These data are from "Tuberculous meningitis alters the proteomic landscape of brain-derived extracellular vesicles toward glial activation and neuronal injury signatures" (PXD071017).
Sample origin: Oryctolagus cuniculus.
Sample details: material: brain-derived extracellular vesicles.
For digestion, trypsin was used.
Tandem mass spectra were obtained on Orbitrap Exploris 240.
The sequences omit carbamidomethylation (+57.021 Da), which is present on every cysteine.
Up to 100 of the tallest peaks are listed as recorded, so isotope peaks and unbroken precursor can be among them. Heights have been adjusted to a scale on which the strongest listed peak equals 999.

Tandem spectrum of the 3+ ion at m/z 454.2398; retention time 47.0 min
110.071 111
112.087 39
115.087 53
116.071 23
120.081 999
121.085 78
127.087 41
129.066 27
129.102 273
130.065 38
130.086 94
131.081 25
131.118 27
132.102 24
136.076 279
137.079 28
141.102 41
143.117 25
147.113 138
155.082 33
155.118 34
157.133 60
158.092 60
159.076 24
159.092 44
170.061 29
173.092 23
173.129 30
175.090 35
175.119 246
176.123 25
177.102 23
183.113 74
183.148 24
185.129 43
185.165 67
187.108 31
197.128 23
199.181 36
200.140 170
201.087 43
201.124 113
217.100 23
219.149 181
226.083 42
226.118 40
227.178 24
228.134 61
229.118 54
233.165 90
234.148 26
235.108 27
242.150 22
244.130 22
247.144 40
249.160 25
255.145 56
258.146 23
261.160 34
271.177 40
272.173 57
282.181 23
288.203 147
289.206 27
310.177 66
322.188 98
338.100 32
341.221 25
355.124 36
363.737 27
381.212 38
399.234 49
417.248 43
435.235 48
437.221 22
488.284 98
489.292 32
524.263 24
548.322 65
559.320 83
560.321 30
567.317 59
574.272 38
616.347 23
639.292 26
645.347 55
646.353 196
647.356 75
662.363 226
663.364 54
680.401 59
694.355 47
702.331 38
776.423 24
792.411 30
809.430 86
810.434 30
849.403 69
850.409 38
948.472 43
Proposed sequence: VEALVFQHDFR
Est. probability: 0.99
Mods: none | Calculated monoisotopic mass: 1359.6935 Da | Matched intensity: 32% | Backbone bonds with an ion: 8 of 10 | Taxon: Oryctolagus cuniculus | Order taken from the database: V1-E2, A3-L4
Marked peaks: 120.081 = immonium F; 175.119 = y1+; 201.124 = a2+; 110.071 = immonium H; 488.284 = internal-LVFQ; 322.188 = y2+; 121.085 = immonium F iso1; 849.403 = y6+; 158.092 = y1-NH3+; 229.118 = b2+; 948.472 = y7+; 112.087 = immonium R-NH3; 850.409 = y6+ iso1; 574.272 = y4+; 702.331 = y5+; 176.123 = y1+ iso1; 437.221 = y3+
Another precursor seems to contribute: VFNLYPR (2+), giving 247.144 = b2+; 272.173 = y2+; 435.235 = y3+; 548.322 = y4+; 662.363 = y5+; 809.430 = y6+